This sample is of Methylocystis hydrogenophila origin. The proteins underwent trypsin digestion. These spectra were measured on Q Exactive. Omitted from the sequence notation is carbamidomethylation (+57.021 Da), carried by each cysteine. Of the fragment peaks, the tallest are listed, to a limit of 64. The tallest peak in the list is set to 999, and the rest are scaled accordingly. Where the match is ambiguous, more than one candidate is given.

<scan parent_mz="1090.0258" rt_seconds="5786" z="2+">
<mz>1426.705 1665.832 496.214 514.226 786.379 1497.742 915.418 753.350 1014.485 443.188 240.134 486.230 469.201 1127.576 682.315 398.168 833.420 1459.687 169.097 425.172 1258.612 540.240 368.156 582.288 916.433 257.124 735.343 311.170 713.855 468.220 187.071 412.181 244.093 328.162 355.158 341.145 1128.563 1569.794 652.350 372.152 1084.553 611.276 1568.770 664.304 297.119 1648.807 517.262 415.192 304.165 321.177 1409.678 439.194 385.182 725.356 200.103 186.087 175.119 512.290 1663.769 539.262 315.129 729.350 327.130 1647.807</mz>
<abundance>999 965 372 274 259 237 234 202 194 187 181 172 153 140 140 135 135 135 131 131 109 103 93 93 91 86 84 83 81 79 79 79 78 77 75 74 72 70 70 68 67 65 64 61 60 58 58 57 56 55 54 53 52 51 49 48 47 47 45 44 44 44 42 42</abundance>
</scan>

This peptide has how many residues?
23 residues long.

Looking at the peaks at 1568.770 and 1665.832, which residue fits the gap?
Delta = 97.062; match: proline (P) (residue mass 97.053).

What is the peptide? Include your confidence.
AAGEGGAPAAPAMLVEGFNFSSK
Assignment confidence: secure
Alternative assignments: nothing close

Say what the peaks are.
[(1426.71, "y13+"), (1665.83, "y16+"), (496.21, "b7-H2O+"), (514.23, "b7+"), (786.38, "y7+"), (1497.74, "y14+"), (915.42, "y8+"), (753.35, "b10+"), (1014.49, "y9+"), (443.19, "b6+"), (240.13, "int APA"), (486.23, "a7+"), (1127.58, "y10+"), (682.32, "b9+"), (833.42, "y16++"), (169.10, "int AP"), (1258.61, "y11+"), (368.16, "b5-H2O+"), (582.29, "y5+"), (735.34, "b10-H2O+"), (311.17, "int APAA"), (713.86, "y13++"), (187.07, "int GE"), (244.09, "int GEG"), (611.28, "b8+"), (1568.77, "y15+"), (664.30, "b9-H2O+"), (1648.81, "y16-NH3+"), (415.19, "a6+"), (321.18, "y3+"), (1409.68, "y13-NH3+"), (725.36, "a10+"), (200.10, "b3+"), (186.09, "int GGA"), (512.29, "int PAMLV"), (539.26, "int PAAPAM"), (315.13, "int AGEG"), (729.35, "y6+"), (1647.81, "y16-H2O+")]

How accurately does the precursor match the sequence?
Against the calculated m/z of 1090.0281, the error is -2.1 ppm.

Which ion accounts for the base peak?
The ion y13+ gives the peak at m/z 1426.705; it corresponds to the last 13 residues (PAMLVEGFNFSSK), charge 1+.